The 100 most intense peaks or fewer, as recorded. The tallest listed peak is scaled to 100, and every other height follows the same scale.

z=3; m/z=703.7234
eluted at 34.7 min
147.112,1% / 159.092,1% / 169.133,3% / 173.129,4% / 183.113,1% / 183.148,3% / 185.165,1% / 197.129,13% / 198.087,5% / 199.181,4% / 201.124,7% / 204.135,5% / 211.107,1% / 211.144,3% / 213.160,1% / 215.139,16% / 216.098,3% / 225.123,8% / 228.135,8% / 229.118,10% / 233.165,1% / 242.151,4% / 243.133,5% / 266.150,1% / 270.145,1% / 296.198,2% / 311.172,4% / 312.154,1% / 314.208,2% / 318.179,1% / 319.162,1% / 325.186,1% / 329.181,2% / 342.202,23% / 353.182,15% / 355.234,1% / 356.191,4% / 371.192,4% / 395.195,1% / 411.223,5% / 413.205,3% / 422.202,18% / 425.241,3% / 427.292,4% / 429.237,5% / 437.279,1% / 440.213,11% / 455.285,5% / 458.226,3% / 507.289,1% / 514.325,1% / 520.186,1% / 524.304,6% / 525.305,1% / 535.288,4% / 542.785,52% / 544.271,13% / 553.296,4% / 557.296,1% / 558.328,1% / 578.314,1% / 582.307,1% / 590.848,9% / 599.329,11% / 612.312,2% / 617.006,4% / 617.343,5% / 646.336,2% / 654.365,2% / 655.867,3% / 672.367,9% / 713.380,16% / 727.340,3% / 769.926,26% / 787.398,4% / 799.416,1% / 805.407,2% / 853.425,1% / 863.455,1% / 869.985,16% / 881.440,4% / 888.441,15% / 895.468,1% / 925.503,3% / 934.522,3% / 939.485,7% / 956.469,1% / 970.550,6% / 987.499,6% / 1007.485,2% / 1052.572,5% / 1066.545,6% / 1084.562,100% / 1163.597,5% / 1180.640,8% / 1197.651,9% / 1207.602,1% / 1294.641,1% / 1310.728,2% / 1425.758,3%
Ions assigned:
147.112 → y1
204.135 → y2
544.271 → y5
672.367 → y6
787.398 → y7
888.441 → y8
987.499 → y9
1084.562 → y10
542.785 → y10^2+
1197.651 → y11
599.329 → y11^2+
1310.728 → y12
655.867 → y12^2+
1425.758 → y13
713.380 → y13^2+
769.926 → y14^2+
869.985 → y16^2+
243.133 → b2
371.192 → b3
458.226 → b4
799.416 → b7
654.365 → y6-H2O
1066.545 → y10-H2O
925.503 → y17-NH3^2+
225.123 → b2-H2O
353.182 → b3-H2O
440.213 → b4-H2O
553.296 → b5-H2O
895.468 → b8-NH3
215.139 → a2
169.133 → internal-PV-CO
173.129 → internal-SI-CO
183.113 → internal-SI-H2O
183.148 → internal-LP-CO
197.129 → internal-PV
198.087 → internal-QS-H2O
201.124 → internal-SI
211.144 → internal-LP
216.098 → internal-QS
229.118 → internal-LD
242.151 → internal-LQ
296.198 → internal-SIL-H2O
311.172 → internal-LQS-H2O
314.208 → internal-SIL
329.181 → internal-LQS
342.202 → internal-ILD
413.205 → internal-PVTD
429.237 → internal-SILD
455.285 → internal-ILDL
Proposed sequence: ELQSILDLLPVTDKPNEGK
Chance of being right: 0.99
Also possible: none
PTMs: none
Chemical formula: C93H157N23O32
Calculated mass: 2108.1365 Da
Precursor mass error: +5.6 ppm
Share of listed intensity explained: 76%
Bond coverage: 15 of 18
Precursor neutral mass: 2108.148 Da
Stretches of unproven order: E1-L2, P15-E17
Probably co-isolated: VQQLLVDFFNGK/2 at m/z 704.39, with b2 228.135, y3 318.179, b3 356.191, y5 612.312, y6 727.340, y9 1052.572, y10 1180.640

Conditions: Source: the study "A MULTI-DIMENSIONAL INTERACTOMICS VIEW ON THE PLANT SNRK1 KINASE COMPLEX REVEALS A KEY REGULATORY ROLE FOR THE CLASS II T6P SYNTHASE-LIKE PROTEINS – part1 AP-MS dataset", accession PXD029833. The sample was sourced from Arabidopsis thaliana. Proteins were cut into peptides with trypsin.